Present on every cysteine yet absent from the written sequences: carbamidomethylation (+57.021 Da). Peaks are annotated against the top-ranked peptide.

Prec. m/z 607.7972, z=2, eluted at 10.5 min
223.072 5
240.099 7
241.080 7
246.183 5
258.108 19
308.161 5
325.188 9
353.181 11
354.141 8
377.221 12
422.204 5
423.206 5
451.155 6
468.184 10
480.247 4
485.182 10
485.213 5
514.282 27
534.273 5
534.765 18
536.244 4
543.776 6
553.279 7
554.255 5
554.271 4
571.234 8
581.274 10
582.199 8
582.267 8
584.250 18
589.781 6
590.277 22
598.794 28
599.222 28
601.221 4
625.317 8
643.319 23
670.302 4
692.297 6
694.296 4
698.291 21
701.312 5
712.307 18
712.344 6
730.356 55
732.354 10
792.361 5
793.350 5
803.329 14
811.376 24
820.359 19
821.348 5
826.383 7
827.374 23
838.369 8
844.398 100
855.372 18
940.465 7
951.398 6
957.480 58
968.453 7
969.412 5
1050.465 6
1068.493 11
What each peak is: {"y2+ +VK": 246.183, "y3+ +M": 377.221, "y4+ +H": 514.282, "y5+ +E": 643.319, "y6+ +S": 730.356, "y7+ +N": 844.398, "y8+ +I": 957.480, "b2+ +EQ": 258.108, "b6+": 701.312, "b7+ +H": 838.369, "b8+ +M": 969.412, "b8++": 485.213, "b9+ +V": 1068.493, "y5-H2O+": 625.317, "y6-H2O+": 712.344, "y7-H2O+": 826.383, "y7-NH3+": 827.374, "y8-NH3+": 940.465, "y9-H2O++": 534.273, "y9-NH3++": 534.765, "b2-H2O+": 240.099, "b2-NH3+": 241.080, "b3-H2O+": 353.181, "b5-H2O+": 554.255, "b7-H2O+": 820.359, "b7-NH3+": 821.348, "b8-H2O+": 951.398, "b9-H2O+": 1050.465, "precursor-H2O++": 598.794, "int(SEH)": 354.141, "int(NSEH)": 468.184, "int(SEHM)": 485.182}
Peptide call: EQINSEHMVK
Probability: 99%
Runners-up: none
Calculated mass: 1213.5761 Da
Bond coverage: 8 of 9
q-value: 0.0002
Measured neutral mass: 1213.580 Da

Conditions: Source species: Adineta vaga. The sample: material: whole animal soluble protein extract. Enzyme used for proteolysis: trypsin. The instrument in this experiment was timsTOF Pro.